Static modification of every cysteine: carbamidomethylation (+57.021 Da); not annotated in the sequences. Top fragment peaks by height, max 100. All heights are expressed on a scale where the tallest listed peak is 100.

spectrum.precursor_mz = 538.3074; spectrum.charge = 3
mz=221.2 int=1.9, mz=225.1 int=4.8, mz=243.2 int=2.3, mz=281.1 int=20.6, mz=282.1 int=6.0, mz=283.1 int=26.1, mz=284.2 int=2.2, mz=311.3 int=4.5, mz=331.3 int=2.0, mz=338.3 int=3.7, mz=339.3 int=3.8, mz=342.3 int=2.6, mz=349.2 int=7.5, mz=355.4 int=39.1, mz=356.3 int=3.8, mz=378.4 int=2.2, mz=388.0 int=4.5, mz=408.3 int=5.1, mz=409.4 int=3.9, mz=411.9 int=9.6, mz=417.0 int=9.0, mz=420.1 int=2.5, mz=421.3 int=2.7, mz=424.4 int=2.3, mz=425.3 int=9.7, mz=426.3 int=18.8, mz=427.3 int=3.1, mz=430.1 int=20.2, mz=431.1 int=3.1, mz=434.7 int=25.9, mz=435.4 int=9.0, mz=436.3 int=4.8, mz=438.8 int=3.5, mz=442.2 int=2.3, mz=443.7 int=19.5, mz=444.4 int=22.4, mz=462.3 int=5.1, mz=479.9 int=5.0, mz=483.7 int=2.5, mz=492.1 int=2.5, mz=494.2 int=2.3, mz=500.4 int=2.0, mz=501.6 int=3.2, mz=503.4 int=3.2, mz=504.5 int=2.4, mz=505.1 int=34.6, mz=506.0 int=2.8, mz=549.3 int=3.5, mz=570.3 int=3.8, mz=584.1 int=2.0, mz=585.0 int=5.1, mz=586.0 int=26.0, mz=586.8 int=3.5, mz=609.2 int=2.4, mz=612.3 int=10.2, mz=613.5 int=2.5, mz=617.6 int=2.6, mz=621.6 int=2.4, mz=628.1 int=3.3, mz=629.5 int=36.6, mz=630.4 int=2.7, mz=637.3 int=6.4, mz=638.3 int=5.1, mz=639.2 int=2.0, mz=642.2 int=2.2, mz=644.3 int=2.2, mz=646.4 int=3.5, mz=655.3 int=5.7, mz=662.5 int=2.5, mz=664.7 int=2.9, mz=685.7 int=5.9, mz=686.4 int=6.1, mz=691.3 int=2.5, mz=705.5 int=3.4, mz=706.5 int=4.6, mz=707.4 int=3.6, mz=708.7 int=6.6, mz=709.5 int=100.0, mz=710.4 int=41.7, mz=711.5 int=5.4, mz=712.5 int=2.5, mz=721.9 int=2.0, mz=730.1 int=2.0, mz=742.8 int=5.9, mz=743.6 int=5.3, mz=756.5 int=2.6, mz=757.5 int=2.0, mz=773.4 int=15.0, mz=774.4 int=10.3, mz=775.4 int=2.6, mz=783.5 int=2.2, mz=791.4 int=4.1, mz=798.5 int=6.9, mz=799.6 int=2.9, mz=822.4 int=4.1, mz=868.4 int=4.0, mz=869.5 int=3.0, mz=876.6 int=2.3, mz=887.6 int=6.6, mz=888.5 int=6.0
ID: QNISPDK[+8.0142]IPWSALK[+8.0142]
Certainty: near certain
Mods: a heavy SILAC label on K7 and a heavy SILAC label on K14 | Formula: C61[13C]12H117N15[15N]4O21 | Monoisotopic mass: 1611.8955 Da | Precursor mass error: +3.0 ppm | Matched intensity: 38% | From protein: Cytoplasmic dynein 1 heavy chain 1 (DYNC1H1, Q14204)
Matched peaks: y4 at 426.3, y5 at 612.3, y6 at 709.5, y6(2+) at 355.4, y7 at 822.4, y7(2+) at 411.9, y11(2+) at 629.5, b2 at 243.2, b6 at 655.3, b7 at 791.4, b4-H2O at 425.3, b7-H2O at 773.4, y4+i at 427.3, y5+i at 613.5, y6+i at 710.4

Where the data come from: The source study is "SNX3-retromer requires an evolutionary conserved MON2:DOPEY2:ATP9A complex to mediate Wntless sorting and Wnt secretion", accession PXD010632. Source species: Homo sapiens. The study identifies interaction partners of the retromer-associated sorting nexin SNX3 in human cells to understand how SNX3-retromer sorts the Wnt chaperone Wntless. GFP, GFP-SNX3 and GFP-SNX12 expressing RPE-1 cells were SILAC-labelled, immunoisolated with GFP traps, pooled and analysed together in one multiplexed LC-MS/MS dataset. Experimental condition: strain: RPE-1; material: cell lysate; extract: GFP nanotrap immunoprecipitation; silac channels: GFP (light), GFP-SNX3 (medium), GFP-SNX12 (heavy). The peptides result from digestion with trypsin. For these measurements the instrument was LTQ Orbitrap Velos and fragmentation was done by CID. The fragment scans are low resolution (about ±0.5 m/z).